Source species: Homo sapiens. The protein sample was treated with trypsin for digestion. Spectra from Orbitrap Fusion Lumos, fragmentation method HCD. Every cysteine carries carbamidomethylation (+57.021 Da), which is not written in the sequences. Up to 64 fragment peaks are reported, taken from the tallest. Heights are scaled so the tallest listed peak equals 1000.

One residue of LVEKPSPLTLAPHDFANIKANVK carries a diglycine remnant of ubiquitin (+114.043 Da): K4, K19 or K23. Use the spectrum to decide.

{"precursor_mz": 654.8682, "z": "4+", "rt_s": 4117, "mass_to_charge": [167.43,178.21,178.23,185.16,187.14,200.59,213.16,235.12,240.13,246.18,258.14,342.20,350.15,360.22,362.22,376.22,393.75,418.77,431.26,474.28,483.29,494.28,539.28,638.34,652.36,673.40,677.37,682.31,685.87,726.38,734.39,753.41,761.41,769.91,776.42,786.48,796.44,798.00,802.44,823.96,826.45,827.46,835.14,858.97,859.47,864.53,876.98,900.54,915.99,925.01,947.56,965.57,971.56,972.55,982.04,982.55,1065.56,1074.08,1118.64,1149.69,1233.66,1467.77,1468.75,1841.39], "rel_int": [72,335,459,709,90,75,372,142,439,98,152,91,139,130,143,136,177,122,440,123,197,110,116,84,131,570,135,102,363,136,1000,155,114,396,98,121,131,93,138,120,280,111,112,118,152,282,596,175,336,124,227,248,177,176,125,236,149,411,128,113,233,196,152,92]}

The position is K19, as in LVEKPSPLTLAPHDFANIK[+114.0429]ANVK. The assignment to K19 agrees with y_2 at 246.18 and y_4 at 431.26, while the assignment to K23 does not. The signal assigned to y_5 at 673.40, y_12^2+ at 734.39 and y_15^2+ at 876.98 is compatible with K19 and not with K4.

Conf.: 99%
Peak identities:
m/z 734.39: y_12^2+
m/z 185.16: a_2
m/z 876.98: y_15^2+
m/z 673.40: y_5
m/z 431.26: y_4
m/z 240.13: int(EK-H2O)
m/z 1074.08: y_19^2+
m/z 769.91: y_13^2+
m/z 213.16: b_2
m/z 685.87: y_11^2+
m/z 915.99: b_17^2+
m/z 864.53: b_8
m/z 826.45: y_14^2+
m/z 965.57: b_9
m/z 982.55: y_17^2+ M+1
m/z 1233.66: y_10
m/z 947.56: b_9-H2O
m/z 483.29: b_9^2+
m/z 1467.77: y_12
m/z 393.75: y_6^2+
m/z 971.56: y_8
m/z 972.55: b_18^2+
m/z 900.54: y_7
m/z 859.47: b_16^2+ M+1
m/z 258.14: int(EK)
m/z 1065.56: y_19-NH3^2+
m/z 235.12: int(PH)
m/z 350.15: int(PHD)
m/z 376.22: b_7^2+
m/z 360.22: y_3
m/z 1118.64: y_9
m/z 982.04: y_17^2+
m/z 925.01: y_16-NH3^2+
m/z 474.28: b_9-H2O^2+
m/z 786.48: y_6
m/z 858.97: b_16^2+
m/z 1149.69: b_11
m/z 246.18: y_2
m/z 342.20: b_3